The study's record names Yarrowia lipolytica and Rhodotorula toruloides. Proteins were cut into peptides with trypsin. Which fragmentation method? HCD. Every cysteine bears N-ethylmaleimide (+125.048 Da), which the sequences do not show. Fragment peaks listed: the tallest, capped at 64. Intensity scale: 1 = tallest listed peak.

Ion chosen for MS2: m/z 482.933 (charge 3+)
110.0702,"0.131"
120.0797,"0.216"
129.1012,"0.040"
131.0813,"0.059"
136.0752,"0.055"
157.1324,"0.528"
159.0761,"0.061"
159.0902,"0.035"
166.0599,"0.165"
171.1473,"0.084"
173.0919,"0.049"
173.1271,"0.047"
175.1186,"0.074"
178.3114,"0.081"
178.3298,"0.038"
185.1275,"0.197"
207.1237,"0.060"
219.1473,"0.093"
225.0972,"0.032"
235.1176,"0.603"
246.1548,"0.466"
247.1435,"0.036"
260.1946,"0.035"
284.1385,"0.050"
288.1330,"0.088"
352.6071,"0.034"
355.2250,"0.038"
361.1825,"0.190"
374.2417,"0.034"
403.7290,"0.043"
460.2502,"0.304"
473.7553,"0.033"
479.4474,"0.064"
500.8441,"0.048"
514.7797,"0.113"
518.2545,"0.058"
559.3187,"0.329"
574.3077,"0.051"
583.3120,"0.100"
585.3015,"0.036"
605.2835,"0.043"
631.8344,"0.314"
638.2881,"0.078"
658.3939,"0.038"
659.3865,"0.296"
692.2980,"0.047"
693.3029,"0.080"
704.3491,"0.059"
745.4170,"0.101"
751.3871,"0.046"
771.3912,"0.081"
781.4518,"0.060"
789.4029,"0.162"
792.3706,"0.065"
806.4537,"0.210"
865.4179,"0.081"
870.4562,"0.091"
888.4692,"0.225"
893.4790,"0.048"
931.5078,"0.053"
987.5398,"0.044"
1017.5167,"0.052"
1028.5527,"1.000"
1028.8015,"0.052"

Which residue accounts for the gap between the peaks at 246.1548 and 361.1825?
The two peaks differ by 115.0277; this matches aspartate (D), residue mass 115.0269.

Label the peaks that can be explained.
y1 175.1186, y2 246.1548, y3 361.1825, y4 460.2502, y5 559.3187, y6 658.3939, y7 745.4170, y8 931.5078, y9 1028.5527, y9++ 514.7797, y10++ 583.3120, y11++ 631.8344, b2 185.1275, b7 789.4029, b8 888.4692, b9 987.5398, y10-H2O++ 574.3077, b7-H2O 771.3912, b8-H2O 870.4562, a2 157.1324, PH-CO internal 207.1237, PH internal 235.1176, PW internal 284.1385, PHPWS internal 605.2835, PHPWSV internal 704.3491, immonium H 110.0702, immonium W 159.0902

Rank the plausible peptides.
ALPHPWSVVVDAR
Confidence: high, 99%